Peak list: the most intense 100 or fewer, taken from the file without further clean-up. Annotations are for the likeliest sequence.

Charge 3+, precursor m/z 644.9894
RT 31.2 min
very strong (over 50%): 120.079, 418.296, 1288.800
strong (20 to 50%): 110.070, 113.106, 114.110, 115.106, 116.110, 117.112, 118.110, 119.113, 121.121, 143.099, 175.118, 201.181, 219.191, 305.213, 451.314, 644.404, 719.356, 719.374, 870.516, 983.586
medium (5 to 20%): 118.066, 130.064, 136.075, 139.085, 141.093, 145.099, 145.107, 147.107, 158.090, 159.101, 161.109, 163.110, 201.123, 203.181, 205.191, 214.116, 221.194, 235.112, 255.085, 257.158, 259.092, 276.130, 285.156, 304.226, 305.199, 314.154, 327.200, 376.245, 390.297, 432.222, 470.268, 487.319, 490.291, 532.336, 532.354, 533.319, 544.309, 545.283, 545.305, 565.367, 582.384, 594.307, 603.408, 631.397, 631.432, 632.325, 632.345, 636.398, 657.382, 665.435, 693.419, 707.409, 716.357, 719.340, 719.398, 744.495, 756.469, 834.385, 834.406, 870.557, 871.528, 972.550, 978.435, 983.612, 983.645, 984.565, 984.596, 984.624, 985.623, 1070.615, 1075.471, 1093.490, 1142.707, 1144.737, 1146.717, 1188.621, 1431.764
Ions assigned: 175.12 is y1+ +R | 432.22 is y3+ +QE | 545.31 is y4+ +I | 632.35 is y5+ +S | 719.37 is y6+ +S | 834.39 is y7+ +N(deam) | 978.44 is y9+ +GS | 1093.49 is y10+ +N(deam) | 418.30 is b1+ +(itraq8)-I | 565.37 is b2+ +F | 693.42 is b3+ +Q | 158.09 is y1-NH3+ | 1075.47 is y10-H2O+ | 390.30 is a1+ | 665.44 is a3+ | 305.21 is tag ion | 113.11 is tag reporter | 114.11 is tag reporter | 115.11 is tag reporter | 116.11 is tag reporter | 117.11 is tag reporter | 118.11 is tag reporter | 119.11 is tag reporter | 121.12 is tag reporter
Proposed sequence: (itraq8)-IFQFN(deam)GSN(deam)SSIQER
Match probability: 95%
Modified residues: an iTRAQ 8-plex tag on the N-terminus, deamidation on N5 and deamidation on N8
Chemical formula: C77[13C]7H129N22[15N]O29
Calculated monoisotopic mass: 1931.9532 Da
Error: -3.5 ppm
Explained intensity: 38%
Backbone bonds with an ion: 11 of 13
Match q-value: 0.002
Neutral mass: 1931.946 Da

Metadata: Organism(s): Arachis hypogaea. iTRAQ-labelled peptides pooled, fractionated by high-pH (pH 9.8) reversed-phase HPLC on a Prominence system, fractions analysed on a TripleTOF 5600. Recorded for this sample: run type: fraction series; material: shell; extract: high-pH reversed-phase peptide fraction; itraq channels: mixed treatment conditions. Protease for the digest: trypsin. The data come from TripleTOF 5600.